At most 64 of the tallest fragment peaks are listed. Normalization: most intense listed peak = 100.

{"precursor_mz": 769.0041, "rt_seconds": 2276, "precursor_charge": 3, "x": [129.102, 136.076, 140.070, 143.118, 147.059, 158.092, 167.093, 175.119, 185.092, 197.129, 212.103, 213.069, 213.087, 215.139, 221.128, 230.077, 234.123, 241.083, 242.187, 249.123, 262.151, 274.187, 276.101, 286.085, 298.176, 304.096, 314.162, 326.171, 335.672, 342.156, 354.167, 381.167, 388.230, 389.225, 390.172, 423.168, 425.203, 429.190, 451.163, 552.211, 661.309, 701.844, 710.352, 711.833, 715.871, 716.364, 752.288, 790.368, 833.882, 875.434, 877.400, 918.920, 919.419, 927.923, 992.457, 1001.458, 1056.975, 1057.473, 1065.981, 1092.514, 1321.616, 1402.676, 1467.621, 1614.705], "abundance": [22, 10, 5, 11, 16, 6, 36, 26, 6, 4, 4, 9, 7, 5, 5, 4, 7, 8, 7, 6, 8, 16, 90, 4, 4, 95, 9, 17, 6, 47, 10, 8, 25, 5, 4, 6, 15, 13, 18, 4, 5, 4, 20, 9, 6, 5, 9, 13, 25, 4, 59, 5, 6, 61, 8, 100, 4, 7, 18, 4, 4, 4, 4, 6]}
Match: [Carbamyl]-MEFTSSC[Carbamidomethyl]PNVSERSFDNVR
Confidence: 85%
Chemical formula: C94H145N29O35S2
Monoisotopic mass: 2303.9899 Da
Intensity explained: 67%
Bonds covered: 10 of 18
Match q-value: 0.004
Source protein: Beta-crystallin A3 (CRYBA1, P05813)
Location: 46-64
Protein's organism: Homo sapiens
Neutral mass: 2303.990 Da
Stretches of unproven order: P8-D16
Fragment annotation:
ion	m/z
y1	175.119
y2	274.187
y3	388.230
y12(2+)	710.352
y13(2+)	790.368
y14(2+)	833.882
y15(2+)	877.400
y16(2+)	927.923
y17(2+)	1001.458
y18(2+)	1065.981
b2	304.096
b3	451.163
b4	552.211
y1-17	158.092
y9-17	1092.514
y12-17	1402.676
y12-17(2+)	701.844
y16-18(2+)	918.920
y17-18(2+)	992.457
y18-18(2+)	1056.975
y18-17(2+)	1057.473
b2-18	286.085
a1	147.059
a2	276.101
a3	423.168
internal PN	212.103
internal FT-28	221.128
internal DN	230.077
internal FT	249.123
y16-18(2+) isotope	919.419

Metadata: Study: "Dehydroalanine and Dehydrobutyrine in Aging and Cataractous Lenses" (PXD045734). Sample: Homo sapiens. Sample conditions: material: lens fiber cells; extract: urea-insoluble fraction; lens region: cortex. Digestion enzyme: trypsin. These are HCD spectra acquired on Q Exactive.